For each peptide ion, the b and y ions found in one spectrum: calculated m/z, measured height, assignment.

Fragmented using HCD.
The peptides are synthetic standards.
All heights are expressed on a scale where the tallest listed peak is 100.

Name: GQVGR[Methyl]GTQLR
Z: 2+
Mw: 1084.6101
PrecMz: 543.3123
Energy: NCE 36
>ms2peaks
175.119 72 (y1)
186.087 100 (b2)
285.156 10 (b3)
288.203 8 (y2)
335.685 1 (b7^2+)
342.177 3 (b4)
399.714 1 (b8^2+)
401.238 1 (y7^2+)
416.262 4 (y3)
450.772 6 (y8^2+)
456.257 4 (b9^2+)
512.294 9 (b5)
517.309 7 (y4)
569.315 1 (b6)
574.331 62 (y5)
670.363 8 (b7)
798.422 32 (b8)
911.506 22 (b9)
END

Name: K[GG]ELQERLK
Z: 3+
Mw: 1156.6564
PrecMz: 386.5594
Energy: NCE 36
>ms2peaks
147.113 20 (y1)
208.653 4 (y3^2+)
260.197 9 (y2)
337.203 12 (y5^2+)
372.188 5 (b2)
393.745 22 (y6^2+)
416.298 28 (y3)
458.267 21 (y7^2+)
485.272 3 (b3)
506.283 1 (b7^2+)
545.341 73 (y4)
673.399 100 (y5)
786.483 71 (y6)
915.526 52 (y7)
END

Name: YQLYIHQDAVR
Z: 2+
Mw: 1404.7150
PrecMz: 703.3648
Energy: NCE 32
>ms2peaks
175.119 25 (y1)
292.129 100 (b2)
345.224 22 (y3)
363.188 17 (y6^2+)
405.213 38 (b3)
419.730 7 (y7^2+)
460.251 9 (y4)
501.262 11 (y8^2+)
557.804 21 (y9^2+)
568.277 8 (b4)
588.310 30 (y5)
621.833 3 (y10^2+)
681.361 4 (b5)
725.369 80 (y6)
818.420 3 (b6)
838.453 51 (y7)
1001.516 54 (y8)
1061.505 2 (b8)
1114.600 57 (y9)
END

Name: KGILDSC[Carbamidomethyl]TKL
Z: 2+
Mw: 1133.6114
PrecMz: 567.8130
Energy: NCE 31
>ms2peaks
132.102 15 (y1)
186.124 18 (b2)
260.197 100 (y2)
299.208 21 (b3)
361.245 12 (y3)
412.292 24 (b4)
502.266 6 (b9^2+)
521.275 9 (y4)
527.319 30 (b5)
608.307 27 (y5)
614.351 15 (b6)
723.334 33 (y6)
774.381 33 (b7)
836.418 39 (y7)
875.429 91 (b8)
949.502 15 (y8)
1003.524 15 (b9)
1006.524 76 (y9)
END

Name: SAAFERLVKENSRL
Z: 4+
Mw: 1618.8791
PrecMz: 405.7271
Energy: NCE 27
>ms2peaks
132.102 2 (y1)
159.076 16 (b2)
372.228 2 (y9^3+)
373.711 6 (y6^2+)
375.235 3 (y3)
415.242 2 (y10^3+)
423.246 1 (y7^2+)
464.265 21 (y11^3+)
487.944 100 (y12^3+)
489.278 12 (y4)
511.623 24 (y13^3+)
557.838 3 (y9^2+)
566.311 1 (b10^2+)
618.321 18 (y5)
622.359 14 (y10^2+)
695.894 17 (y11^2+)
731.412 4 (y12^2+)
746.416 6 (y6)
END

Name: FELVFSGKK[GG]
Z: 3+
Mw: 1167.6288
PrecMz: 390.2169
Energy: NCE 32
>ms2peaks
261.156 25 (y1)
277.118 100 (b2)
389.251 37 (y2)
390.202 36 (b3)
446.272 20 (y3)
489.271 4 (b4)
533.304 43 (y4)
680.373 40 (y5)
779.441 15 (y6)
END

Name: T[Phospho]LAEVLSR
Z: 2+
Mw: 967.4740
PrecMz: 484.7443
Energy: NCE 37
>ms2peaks
175.119 34 (y1)
262.151 12 (y2)
375.235 20 (y3)
474.303 44 (y4)
603.346 100 (y5)
674.383 92 (y6)
787.467 46 (y7)
END

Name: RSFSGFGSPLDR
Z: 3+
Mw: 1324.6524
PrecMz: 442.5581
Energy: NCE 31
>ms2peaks
175.119 22 (y1)
196.108 2 (b3^2+)
244.140 1 (b2)
250.645 49 (y4^2+)
290.146 9 (y2)
294.161 3 (y5^2+)
370.180 1 (b7^2+)
391.209 4 (b3)
403.230 23 (y3)
478.241 7 (b4)
500.283 84 (y4)
535.262 100 (b5)
587.315 14 (y5)
644.336 40 (y6)
682.331 16 (b6)
739.352 34 (b7)
791.405 1 (y7)
826.384 6 (b8)
END